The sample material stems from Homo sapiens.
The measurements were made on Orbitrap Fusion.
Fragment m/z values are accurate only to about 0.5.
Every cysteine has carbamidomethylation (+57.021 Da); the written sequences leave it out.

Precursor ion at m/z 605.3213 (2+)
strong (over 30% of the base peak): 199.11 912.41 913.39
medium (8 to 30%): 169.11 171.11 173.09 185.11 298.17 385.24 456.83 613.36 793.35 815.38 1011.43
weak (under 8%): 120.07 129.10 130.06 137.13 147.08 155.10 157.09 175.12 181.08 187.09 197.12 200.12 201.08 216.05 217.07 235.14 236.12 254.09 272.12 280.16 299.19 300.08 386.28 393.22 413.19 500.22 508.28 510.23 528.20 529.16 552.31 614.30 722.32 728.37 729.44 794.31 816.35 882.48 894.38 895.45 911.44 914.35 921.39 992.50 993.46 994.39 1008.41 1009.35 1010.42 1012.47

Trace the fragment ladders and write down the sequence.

The 2+ precursor ion, m/z 605.3213, has neutral mass 1208.628 Da.

y ladder, read from the C-terminal end, beginning with water plus a proton (19.018):
y 185.11: +166.09 = an unassigned stretch
y 272.12: +87.01 = S
y 385.24: +113.12 = L/I
y 500.22: +114.98 = D
y 613.36: +113.14 = L/I
y 728.37: +115.01 = D
y 815.38: +87.01 = S
y 912.41: +97.03 = P
y 1011.43: +99.02 = V
Step from the last y ion to MH+: 198.21 = perhaps P + T, or V + V (order unknown)

b ladder from the N-terminus, baseline proton = 1.007:
b2 199.11: +198.10 = perhaps P + T, or V + V (order unknown)
b3 298.17: +99.06 = V

The steps fix [198.10]VPSDLDLS[166.09], where a mass stands for residues that they leave open. L stands for leucine or isoleucine, which have the same mass.

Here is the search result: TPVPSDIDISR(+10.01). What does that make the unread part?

198.10: TP, 198.100 by calculation
166.09: R(+10.01), 166.109 by calculation
Peptide mass: 1208.628 Da (calculated).

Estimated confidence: very strong, 99%
What each peak is: [(171.11, "a2"), (181.08, "b2-H2O"), (185.11, "y1"), (199.11, "b2"), (254.09, "y2-H2O"), (272.12, "y2"), (280.16, "b3-H2O"), (298.17, "b3"), (385.24, "y3"), (386.28, "y3 M+1"), (456.83, "y8²⁺"), (500.22, "y4"), (613.36, "y5"), (614.30, "y5 M+1"), (728.37, "y6"), (729.44, "y6 M+1"), (815.38, "y7"), (816.35, "y7 M+1"), (894.38, "y8-H2O"), (912.41, "y8"), (913.39, "y8 M+1"), (1011.43, "y9"), (1012.47, "y9 M+1")]